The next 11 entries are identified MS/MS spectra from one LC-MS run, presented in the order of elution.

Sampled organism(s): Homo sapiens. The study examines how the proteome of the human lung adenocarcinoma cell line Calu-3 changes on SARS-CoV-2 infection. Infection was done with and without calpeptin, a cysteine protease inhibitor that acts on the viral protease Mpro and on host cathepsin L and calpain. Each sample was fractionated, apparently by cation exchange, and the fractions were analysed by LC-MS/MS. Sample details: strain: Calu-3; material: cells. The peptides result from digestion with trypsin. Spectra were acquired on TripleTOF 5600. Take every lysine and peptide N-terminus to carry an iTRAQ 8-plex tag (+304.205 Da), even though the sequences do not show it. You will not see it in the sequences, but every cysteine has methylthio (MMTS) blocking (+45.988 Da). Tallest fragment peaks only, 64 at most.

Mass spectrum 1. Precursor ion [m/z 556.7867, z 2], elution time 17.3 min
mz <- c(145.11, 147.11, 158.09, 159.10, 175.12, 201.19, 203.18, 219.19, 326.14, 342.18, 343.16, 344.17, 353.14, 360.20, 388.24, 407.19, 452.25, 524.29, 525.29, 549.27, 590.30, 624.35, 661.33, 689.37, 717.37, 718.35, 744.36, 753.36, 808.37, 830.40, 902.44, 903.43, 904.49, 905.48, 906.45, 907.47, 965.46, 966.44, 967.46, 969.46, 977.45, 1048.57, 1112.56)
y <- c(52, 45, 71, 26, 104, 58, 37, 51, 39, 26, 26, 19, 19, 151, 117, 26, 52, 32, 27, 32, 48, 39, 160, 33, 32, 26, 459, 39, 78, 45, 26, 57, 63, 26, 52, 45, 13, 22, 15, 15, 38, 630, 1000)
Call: M(ox)ATEQGR 90%
Modifications: oxidation on M1
Error: -0.9 ppm
Order taken from the database: T3-E4, Q5-G6
Fragment ions: y1+ 175.12, y3+ 360.20, b1+ 452.25, y5+ 590.30, y6+ 661.33, precursor+ 1112.56

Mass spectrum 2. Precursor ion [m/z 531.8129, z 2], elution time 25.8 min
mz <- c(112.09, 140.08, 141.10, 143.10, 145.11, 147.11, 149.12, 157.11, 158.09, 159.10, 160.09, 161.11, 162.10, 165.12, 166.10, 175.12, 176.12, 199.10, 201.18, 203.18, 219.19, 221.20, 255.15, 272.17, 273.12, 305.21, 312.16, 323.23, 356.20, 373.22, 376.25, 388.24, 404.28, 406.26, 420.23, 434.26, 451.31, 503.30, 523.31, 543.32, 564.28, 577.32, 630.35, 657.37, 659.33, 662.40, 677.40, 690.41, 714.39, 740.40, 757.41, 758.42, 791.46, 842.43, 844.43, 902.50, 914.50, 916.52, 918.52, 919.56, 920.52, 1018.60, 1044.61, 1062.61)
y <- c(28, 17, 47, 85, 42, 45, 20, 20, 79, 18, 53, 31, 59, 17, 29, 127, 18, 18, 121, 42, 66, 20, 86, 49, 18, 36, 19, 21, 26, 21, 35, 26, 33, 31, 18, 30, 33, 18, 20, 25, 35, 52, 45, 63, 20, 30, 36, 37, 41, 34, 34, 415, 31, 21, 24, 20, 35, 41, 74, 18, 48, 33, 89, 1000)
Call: TNGITPR 90%
Modifications: only the fixed ones
Error: -2.2 ppm
Order taken from the database: none
Fragment ions: imm. R-NH3 112.09, y1+ 175.12, y2-NH3+ 255.15, y2+ 272.17, intact tag 305.21, y3-NH3+ 356.20, y3+ 373.22, b1+ 406.26, precursor-NH3++ 523.31, y5+ 543.32, b3+ 577.32, y6+ 657.37, b4+ 690.41, b5+ 791.46

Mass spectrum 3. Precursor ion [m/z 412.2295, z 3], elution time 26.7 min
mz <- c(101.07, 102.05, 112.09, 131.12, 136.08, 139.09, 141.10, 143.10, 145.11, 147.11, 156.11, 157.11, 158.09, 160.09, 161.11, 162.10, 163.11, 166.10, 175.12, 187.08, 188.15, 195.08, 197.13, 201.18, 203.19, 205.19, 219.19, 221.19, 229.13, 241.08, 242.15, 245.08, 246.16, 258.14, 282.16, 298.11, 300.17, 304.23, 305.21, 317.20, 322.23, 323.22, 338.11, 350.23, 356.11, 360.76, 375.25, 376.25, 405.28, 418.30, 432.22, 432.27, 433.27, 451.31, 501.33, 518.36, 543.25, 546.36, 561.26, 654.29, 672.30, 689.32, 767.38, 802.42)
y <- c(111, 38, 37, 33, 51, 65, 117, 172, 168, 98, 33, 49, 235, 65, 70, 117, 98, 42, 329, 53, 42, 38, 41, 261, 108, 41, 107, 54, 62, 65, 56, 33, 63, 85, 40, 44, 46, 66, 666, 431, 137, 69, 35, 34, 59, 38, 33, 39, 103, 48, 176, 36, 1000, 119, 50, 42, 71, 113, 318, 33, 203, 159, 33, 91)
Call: QLQEDAAR 99%
Modifications: only the fixed ones
Error: +3.8 ppm
Order taken from the database: none
Fragment ions: imm. Q 101.07, imm. E 102.05, imm. R-NH3 112.09, y1-H2O+ 157.11, y1+ 175.12, y2-NH3+ 229.13, internal LQ 242.15, internal ED 245.08, y2+ 246.16, y3-NH3+ 300.17, y3+ 317.20, a1+ 405.28, y4+ 432.22, b1+ 433.27, a2+ 518.36, y5-H2O+ 543.25, b2+ 546.36, y5+ 561.26, y6-NH3+ 672.30, y6+ 689.32, y7+ 802.42

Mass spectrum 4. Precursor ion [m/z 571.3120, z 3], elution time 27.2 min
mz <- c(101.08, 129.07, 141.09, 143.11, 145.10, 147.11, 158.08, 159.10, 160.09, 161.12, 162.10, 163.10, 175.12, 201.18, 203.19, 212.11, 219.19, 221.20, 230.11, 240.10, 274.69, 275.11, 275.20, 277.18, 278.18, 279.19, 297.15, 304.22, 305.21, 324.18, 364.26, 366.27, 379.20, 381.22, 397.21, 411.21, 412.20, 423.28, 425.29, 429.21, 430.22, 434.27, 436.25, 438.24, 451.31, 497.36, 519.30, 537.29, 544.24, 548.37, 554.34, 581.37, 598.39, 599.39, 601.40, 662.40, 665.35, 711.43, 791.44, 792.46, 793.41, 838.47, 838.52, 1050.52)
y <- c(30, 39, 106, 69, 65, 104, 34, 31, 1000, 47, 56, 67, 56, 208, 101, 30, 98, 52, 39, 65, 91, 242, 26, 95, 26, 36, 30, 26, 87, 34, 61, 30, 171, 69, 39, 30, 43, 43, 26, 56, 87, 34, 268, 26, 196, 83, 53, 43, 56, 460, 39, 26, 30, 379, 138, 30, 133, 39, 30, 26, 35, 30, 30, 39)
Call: MTQQQENPK 99%
Modifications: only the fixed ones
Error: -2.5 ppm
Order taken from the database: T2-Q3, Q5-E6
Fragment ions: y2++ 274.69, b1+ 436.25, y1+ 451.31, b2-H2O+ 519.30, y2+ 548.37, b3+ 665.35, b4+ 793.41, b6+ 1050.52

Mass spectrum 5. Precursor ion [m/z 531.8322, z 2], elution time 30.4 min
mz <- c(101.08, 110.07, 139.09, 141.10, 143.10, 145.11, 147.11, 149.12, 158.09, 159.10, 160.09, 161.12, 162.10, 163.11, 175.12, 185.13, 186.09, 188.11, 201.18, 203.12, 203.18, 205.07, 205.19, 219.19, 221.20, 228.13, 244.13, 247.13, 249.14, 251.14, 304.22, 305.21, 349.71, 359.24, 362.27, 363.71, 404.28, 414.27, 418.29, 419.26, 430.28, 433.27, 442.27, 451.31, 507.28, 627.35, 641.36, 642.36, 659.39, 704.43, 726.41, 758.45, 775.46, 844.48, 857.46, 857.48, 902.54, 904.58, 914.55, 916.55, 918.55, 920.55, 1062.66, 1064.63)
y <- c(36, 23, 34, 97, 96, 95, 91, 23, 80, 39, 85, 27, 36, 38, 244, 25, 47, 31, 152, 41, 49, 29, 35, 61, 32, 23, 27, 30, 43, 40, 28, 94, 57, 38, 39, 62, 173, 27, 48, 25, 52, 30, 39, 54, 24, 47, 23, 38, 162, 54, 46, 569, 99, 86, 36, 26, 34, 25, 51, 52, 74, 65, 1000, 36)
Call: VQTAALR 95%
Modifications: only the fixed ones
Error: -0.1 ppm
Order taken from the database: Q2-T3
Fragment ions: y1-NH3+ 158.09, y1+ 175.12, intact tag 305.21, y3+ 359.24, b1+ 404.28, y4+ 430.28, y6-NH3+ 642.36, y6+ 659.39, b4+ 704.43, b5-NH3+ 758.45, b5+ 775.46, precursor+ 1062.66

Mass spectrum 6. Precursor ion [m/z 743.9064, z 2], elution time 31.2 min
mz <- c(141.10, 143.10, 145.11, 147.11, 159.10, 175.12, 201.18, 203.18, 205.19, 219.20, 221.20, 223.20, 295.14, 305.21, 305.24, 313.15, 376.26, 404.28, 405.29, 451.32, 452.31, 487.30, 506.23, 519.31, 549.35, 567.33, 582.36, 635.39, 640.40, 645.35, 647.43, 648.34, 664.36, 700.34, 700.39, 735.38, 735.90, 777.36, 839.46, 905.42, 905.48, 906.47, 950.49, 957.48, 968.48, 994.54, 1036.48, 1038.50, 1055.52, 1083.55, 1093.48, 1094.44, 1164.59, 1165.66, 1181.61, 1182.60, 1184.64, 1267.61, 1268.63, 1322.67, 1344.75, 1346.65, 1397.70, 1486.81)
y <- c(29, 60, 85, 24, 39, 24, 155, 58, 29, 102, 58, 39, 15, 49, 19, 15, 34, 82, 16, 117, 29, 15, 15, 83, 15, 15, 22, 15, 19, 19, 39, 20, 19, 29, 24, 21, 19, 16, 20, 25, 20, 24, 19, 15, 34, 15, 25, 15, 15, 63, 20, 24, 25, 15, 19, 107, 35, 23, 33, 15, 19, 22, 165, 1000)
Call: VDEEQMK 90%
Modifications: only the fixed ones
Error: +1.6 ppm
Order taken from the database: E4-Q5
Fragment ions: b1+ 404.28, y1+ 451.32, b2+ 519.31, y2+ 582.36, y4+ 839.46, y5-H2O+ 950.49, b6+ 1036.48, y6+ 1083.55, precursor+ 1486.81

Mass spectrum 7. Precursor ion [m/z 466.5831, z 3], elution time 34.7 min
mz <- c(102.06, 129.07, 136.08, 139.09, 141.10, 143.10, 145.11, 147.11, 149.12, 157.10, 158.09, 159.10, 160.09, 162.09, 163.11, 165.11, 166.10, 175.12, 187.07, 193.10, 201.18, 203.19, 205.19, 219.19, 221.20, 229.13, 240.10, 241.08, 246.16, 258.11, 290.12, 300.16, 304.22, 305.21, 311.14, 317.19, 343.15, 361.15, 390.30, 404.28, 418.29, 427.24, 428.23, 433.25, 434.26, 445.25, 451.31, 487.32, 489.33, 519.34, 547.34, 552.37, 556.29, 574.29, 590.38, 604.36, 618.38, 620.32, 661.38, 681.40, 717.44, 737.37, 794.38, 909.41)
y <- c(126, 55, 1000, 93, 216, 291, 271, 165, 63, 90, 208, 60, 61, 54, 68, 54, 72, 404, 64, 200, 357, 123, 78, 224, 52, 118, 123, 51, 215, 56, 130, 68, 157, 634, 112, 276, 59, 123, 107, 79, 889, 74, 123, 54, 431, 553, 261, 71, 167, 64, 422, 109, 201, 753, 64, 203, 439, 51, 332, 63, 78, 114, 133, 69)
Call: IADGYEQAAR 99%
Modifications: only the fixed ones
Error: +1.5 ppm
Order taken from the database: none
Fragment ions: imm. E 102.06, imm. Y 136.08, y1-NH3+ 158.09, y3++ 159.10, y1+ 175.12, internal AD 187.07, y2-NH3+ 229.13, y2+ 246.16, y3-NH3+ 300.16, intact tag 305.21, y3+ 317.19, a1+ 390.30, b1+ 418.29, y4-NH3+ 428.23, y4+ 445.25, b2+ 489.33, y5-H2O+ 556.29, y5+ 574.29, b3+ 604.36, b4+ 661.38, y6+ 737.37, y7+ 794.38, y8+ 909.41

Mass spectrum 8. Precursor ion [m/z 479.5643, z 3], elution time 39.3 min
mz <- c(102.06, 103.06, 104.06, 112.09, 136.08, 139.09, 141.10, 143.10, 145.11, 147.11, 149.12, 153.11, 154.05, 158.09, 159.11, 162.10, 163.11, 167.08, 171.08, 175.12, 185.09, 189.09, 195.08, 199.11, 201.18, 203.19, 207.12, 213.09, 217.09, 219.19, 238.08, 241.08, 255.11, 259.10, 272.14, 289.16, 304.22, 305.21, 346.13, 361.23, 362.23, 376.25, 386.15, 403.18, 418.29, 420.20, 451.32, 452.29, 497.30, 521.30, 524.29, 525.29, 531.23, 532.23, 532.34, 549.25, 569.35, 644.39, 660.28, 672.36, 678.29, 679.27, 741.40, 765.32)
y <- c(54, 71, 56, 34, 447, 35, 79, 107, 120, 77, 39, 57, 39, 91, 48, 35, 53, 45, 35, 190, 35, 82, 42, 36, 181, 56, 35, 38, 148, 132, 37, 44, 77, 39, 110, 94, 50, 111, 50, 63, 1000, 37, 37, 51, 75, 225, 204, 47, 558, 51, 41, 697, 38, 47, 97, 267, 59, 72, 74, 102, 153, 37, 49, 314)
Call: GYFSEEMNR 99%
Modifications: only the fixed ones
Error: +0.1 ppm
Order taken from the database: none
Fragment ions: imm. M 104.06, imm. Y 136.08, y1-NH3+ 158.09, y1+ 175.12, y2-NH3+ 272.14, y2+ 289.16, b1+ 362.23, y3-NH3+ 403.18, y3+ 420.20, a2+ 497.30, b2+ 525.29, y4-H2O+ 531.23, y4-NH3+ 532.23, y4+ 549.25, y5-H2O+ 660.28, b3+ 672.36, y5+ 678.29, b4-H2O+ 741.40, y6+ 765.32

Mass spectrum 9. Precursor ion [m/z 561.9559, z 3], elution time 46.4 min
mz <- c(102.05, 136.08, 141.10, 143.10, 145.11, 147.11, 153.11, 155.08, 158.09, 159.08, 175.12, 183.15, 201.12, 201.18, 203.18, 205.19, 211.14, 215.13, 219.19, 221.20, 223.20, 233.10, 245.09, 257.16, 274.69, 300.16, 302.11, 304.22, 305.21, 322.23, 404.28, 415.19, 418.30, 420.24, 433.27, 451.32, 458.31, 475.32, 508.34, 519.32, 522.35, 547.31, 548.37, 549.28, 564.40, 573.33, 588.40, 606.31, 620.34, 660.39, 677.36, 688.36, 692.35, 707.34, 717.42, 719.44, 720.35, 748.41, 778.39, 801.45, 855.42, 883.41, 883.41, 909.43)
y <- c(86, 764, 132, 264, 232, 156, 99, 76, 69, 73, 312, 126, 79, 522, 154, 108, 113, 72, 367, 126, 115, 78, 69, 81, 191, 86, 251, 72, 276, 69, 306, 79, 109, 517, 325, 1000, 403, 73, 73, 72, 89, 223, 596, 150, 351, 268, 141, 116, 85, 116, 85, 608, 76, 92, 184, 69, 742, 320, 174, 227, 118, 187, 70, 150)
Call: DEGNYLDDALVR 99%
Modifications: only the fixed ones
Error: +2.4 ppm
Order taken from the database: A9-V11
Fragment ions: imm. E 102.05, imm. Y 136.08, y1-NH3+ 158.09, y1+ 175.12, y2-NH3+ 257.16, internal DAL 300.16, intact tag 305.21, b1+ 420.24, y4+ 458.31, b2+ 549.28, y5+ 573.33, b3+ 606.31, y6+ 688.36, a4+ 692.35, b4+ 720.35, y7+ 801.45, a5+ 855.42, b5+ 883.41

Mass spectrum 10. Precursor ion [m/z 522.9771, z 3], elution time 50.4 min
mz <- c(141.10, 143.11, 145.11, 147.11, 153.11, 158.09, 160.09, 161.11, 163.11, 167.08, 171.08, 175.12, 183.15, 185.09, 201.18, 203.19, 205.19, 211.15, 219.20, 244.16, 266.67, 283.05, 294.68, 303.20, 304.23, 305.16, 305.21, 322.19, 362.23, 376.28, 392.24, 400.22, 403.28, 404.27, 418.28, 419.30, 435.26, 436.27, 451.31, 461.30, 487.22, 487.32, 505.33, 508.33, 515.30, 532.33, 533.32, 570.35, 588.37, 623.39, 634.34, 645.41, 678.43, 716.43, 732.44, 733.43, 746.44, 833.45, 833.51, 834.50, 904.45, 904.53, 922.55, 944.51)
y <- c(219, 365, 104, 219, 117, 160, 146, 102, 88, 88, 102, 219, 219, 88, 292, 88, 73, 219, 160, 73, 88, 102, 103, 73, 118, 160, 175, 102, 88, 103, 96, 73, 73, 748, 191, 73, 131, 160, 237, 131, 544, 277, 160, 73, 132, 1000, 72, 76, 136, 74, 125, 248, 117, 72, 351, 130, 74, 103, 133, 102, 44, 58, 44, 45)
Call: VTTQTSLPLFR 99%
Modifications: only the fixed ones
Error: +0.7 ppm
Order taken from the database: V1-T2, T3-T5, P8-L9
Fragment ions: y1+ 175.12, y4++ 266.67, y2-NH3+ 305.16, y2+ 322.19, a1+ 376.28, b2-H2O+ 487.32, b2+ 505.33, y4-NH3+ 515.30, y4+ 532.33, b3-H2O+ 588.37, y5+ 645.41, b4-H2O+ 716.43, y6+ 732.44, y8-NH3+ 944.51

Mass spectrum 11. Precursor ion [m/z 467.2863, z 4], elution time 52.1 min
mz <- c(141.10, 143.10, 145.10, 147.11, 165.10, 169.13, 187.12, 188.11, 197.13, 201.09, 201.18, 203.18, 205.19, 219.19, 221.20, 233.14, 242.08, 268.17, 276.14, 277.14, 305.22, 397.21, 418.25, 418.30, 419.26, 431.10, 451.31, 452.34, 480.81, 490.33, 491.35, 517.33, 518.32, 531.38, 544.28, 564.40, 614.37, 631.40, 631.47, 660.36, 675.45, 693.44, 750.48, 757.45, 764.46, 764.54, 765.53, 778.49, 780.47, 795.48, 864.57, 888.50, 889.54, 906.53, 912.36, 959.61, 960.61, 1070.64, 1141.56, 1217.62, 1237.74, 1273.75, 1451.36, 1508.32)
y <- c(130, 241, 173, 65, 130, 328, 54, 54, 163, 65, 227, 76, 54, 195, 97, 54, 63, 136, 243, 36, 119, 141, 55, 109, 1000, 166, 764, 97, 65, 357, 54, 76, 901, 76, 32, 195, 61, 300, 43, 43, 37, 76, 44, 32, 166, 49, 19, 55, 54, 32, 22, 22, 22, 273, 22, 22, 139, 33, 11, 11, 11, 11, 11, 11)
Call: NVIFQPVAELK 99%
Modifications: only the fixed ones
Error: -4.0 ppm
Order taken from the database: P6-A8
Fragment ions: internal PV-CO 169.13, internal PV 197.13, internal AE 201.09, internal PVA 268.17, internal FQ 276.14, internal PVAE 397.21, b1+ 419.26, y1+ 451.31, y6++ 480.81, a2+ 490.33, b2+ 518.32, y2+ 564.40, b3-NH3+ 614.37, b3+ 631.40, y3+ 693.44, a4+ 750.48, b4+ 778.49, b5+ 906.53, y6+ 960.61, y7-H2O+ 1070.64